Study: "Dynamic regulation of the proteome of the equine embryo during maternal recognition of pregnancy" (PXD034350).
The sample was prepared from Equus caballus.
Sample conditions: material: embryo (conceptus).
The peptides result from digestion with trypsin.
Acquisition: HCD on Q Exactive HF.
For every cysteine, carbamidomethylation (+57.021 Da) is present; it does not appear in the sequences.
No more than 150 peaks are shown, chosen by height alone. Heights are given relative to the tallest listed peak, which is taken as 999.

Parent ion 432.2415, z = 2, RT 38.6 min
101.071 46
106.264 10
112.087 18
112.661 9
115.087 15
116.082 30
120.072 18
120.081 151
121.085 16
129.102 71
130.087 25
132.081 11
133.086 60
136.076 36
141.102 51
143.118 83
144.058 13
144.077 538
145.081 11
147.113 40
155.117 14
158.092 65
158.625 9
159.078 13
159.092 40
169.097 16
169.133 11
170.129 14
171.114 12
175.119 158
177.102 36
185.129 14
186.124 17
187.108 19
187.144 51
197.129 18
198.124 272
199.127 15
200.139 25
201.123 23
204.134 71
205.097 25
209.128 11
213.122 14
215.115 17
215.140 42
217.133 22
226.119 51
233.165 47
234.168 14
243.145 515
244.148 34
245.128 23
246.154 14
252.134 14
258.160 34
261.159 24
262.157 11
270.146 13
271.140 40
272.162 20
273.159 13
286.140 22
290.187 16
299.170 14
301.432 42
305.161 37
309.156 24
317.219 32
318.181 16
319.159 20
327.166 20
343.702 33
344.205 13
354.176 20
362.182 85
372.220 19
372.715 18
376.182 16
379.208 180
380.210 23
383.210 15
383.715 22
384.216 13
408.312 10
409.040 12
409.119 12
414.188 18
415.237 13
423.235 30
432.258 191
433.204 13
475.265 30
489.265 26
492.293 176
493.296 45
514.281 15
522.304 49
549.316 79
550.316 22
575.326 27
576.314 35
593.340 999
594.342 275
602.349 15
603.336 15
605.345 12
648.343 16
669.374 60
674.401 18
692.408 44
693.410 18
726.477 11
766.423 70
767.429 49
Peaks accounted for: no ion series assigned
Candidate peptides: unknown